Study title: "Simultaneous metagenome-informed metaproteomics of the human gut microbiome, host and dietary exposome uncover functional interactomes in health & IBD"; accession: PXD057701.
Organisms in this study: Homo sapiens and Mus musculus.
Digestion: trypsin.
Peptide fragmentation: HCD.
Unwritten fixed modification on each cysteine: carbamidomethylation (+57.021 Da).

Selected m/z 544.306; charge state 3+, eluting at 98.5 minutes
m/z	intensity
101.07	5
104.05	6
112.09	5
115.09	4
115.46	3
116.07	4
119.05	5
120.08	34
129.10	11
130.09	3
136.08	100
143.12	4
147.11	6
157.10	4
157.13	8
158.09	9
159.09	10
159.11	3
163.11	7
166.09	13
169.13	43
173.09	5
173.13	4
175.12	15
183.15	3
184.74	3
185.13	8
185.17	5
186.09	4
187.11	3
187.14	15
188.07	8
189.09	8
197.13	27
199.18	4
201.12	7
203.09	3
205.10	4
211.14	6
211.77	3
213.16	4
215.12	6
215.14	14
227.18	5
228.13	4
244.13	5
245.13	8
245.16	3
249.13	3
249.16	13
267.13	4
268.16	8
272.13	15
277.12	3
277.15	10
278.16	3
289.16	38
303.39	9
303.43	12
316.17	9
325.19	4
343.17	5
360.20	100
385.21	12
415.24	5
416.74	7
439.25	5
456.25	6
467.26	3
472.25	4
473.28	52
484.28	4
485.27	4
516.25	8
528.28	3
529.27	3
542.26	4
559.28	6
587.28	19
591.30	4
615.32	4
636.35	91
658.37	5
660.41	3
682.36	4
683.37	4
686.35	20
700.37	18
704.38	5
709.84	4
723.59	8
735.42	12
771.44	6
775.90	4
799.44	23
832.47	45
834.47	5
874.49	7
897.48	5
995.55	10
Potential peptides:
1. VN(deam)GVLMALPVYLAGGR (0.95)
Mods: deamidation on N2 | Monoisotopic mass: 1629.8912 Da | Matched intensity: 65% | Cleavages seen: 10 of 15 | Protein: Mucin-2 (Fcgbp, E9Q9C6) | Position in protein: 1336-1351 | Organism: Mus musculus | Neutral mass: 1629.896 Da
Fragment assignments:
- 104.05: M immonium
- 112.09: R-NH3 immonium
- 129.10: internal GV-CO
- 136.08: Y immonium
- 157.10: internal GV
- 157.13: internal AL-CO
- 158.09: y1-NH3
- 169.13: internal PV-CO
- 175.12: y1
- 183.15: internal LP-CO
- 185.13: internal AL
- 185.17: internal VL-CO
- 186.09: internal AGG
- 187.11: a2
- 197.13: internal PV
- 203.09: internal MA
- 211.14: internal LP
- 213.16: internal VL
- 215.12: y2-NH3
- 244.13: a3
- 245.13: internal LM
- 249.16: internal YL-CO
- 277.15: internal YL
- 289.16: y3
- 316.17: internal LMA
- 360.20: y4
- 385.21: internal N(deam)GVL
- 415.24: internal VLMA
- 416.74: y8++
- 473.28: y5
- 484.28: b5
- 615.32: b6
- 636.35: y6
- 686.35: b7
- 735.42: y7
- 771.44: a8
- 799.44: b8
- 832.47: y8
- 995.55: b10